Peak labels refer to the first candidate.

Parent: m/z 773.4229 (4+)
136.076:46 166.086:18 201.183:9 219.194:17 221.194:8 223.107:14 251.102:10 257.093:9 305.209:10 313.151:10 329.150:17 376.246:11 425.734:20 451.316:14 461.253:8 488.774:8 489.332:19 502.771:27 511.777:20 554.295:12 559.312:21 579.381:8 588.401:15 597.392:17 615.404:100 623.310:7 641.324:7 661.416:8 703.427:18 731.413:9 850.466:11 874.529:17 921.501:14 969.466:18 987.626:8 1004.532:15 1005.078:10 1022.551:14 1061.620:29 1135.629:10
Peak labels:
mz,ion
166.086,y1
329.150,y2
969.466,y8
376.246,b1
489.332,b2
588.401,b3
703.427,b4
850.466,b5
921.501,b6
1022.551,b7
1135.629,b8
1005.078,b13(2+)
1061.620,b14(2+)
1004.532,b7-H2O
313.151,int PTN
554.295,int PTNLQ
641.324,int PTNLQS
661.416,int DK(itraq8)I
136.076,imm(Y)
Rank 1: (itraq8)-ALVDM(ox)ATLLNVDK(itraq8)IPTNLQSYF
Chance of being right: 90%
Competing matches: none
Elemental formula: C126[13C]14H228N32[15N]2O41S
Calculated mass: 3089.6932 Da
Precursor mass error: -9.9 ppm
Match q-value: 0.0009
Organism: Phaeodactylum tricornutum
Residues the ladder does not order: L9-K13, P15-S20

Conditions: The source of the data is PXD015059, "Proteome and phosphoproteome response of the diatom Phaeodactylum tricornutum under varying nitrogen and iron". Source species: Phaeodactylum tricornutum. The sample: material: cells. Cleaved with trypsin. Mass spectrometer used: LTQ Orbitrap Velos.